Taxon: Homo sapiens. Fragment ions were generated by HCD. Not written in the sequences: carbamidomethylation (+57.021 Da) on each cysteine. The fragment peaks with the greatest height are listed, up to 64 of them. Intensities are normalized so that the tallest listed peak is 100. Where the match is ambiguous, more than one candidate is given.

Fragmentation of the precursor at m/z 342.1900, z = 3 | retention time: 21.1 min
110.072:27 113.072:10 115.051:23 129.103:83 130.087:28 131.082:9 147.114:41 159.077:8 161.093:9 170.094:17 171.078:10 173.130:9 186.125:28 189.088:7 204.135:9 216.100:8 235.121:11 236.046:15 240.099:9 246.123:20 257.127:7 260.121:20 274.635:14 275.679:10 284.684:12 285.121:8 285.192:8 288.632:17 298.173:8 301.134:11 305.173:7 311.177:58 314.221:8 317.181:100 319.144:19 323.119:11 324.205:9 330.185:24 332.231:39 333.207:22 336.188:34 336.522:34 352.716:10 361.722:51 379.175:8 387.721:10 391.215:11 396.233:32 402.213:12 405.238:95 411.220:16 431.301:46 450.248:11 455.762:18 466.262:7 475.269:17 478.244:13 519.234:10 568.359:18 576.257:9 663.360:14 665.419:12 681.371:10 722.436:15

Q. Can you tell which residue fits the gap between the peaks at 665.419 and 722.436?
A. gap=57.017; residue=glycine (G); residue mass=57.021

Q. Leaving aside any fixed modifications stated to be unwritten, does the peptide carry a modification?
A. No.

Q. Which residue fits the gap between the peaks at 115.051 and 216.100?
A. The separation is 101.049, consistent with threonine (T) at residue mass 101.048.

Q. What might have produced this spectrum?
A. GGTSGPHVGKK [probable]

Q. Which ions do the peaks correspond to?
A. y1 +K 147.114, y3 +GK 332.231, y4 +V 431.301, y5 +H 568.359, y5^2 284.684, y6 +P 665.419, y6^2 333.207, y7 +G 722.436, y7^2 361.722, y8^2 +S 405.238, y9^2 +T 455.762, b2 +GG 115.051, b3 +T 216.100, y1-H2O 129.103, y1-NH3 130.087, y3-H2O 314.221, y8-H2O^2 396.233, y10-H2O^2 475.269, b4-H2O 285.121, b7-H2O 576.257, b7-H2O^2 288.632, parent-H2O^3 336.188, int(GT-CO) 131.082, int(GT) 159.077, int(TS-CO) 161.093, int(TS-H2O) 171.078, int(GK) 186.125, int(TS) 189.088, int(PH) 235.121, int(VGK) 285.192, int(SGPH) 379.175, int(GPHV) 391.215, imm(H) 110.072, parent-H2O^3 13C 336.522

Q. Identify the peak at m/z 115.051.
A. m/z 115.051 represents b2, namely the first 2 residues (GG), charge 1+.

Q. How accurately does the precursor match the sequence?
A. The calculated m/z is 342.1893, so the error is +2.0 ppm.